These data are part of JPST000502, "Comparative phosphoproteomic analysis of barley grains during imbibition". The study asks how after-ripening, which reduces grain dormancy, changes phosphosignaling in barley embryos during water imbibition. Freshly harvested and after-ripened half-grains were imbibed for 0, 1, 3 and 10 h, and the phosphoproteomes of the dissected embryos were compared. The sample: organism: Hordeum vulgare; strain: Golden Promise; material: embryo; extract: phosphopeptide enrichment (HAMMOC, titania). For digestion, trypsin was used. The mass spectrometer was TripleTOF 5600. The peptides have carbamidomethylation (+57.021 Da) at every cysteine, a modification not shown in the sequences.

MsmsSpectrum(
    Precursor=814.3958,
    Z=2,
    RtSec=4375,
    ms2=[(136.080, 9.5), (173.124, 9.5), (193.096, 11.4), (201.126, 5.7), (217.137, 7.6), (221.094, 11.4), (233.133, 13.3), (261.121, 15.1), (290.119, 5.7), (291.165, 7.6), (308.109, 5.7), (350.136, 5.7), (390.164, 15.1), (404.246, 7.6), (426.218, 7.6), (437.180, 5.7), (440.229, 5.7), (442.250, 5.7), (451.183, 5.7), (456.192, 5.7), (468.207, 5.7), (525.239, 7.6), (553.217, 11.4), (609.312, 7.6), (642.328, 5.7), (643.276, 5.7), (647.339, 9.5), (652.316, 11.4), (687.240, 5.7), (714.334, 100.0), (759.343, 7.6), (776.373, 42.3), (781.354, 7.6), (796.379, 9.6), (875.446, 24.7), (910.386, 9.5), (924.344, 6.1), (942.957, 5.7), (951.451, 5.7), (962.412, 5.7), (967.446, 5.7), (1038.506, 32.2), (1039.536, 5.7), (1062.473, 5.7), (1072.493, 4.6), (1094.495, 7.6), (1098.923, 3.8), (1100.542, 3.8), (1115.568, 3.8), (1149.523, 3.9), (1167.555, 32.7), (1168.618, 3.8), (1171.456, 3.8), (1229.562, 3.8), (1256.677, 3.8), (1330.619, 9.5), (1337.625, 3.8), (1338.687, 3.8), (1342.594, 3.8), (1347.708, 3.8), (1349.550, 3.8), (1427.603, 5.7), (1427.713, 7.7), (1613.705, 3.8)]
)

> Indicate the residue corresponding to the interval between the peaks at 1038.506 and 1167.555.
The peaks are 129.049 apart, matching glutamate (E) with residue mass 129.043.

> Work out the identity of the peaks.
291.165 -> y3, 404.246 -> y4, 647.339 -> y6, 776.373 -> y7, 875.446 -> y8, 1038.506 -> y9, 1167.555 -> y10, 1330.619 -> y11, 714.334 -> y12^2, 201.126 -> b2, 1337.625 -> b11, 759.343 -> y7-NH3, 1149.523 -> y10-H2O, 261.121 -> int(PY), 390.164 -> int(PYE)

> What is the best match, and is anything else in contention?
SLPYEYVEENLGSK
Match confidence: 99%

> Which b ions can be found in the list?
b2 and b11.

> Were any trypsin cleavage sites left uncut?
None present.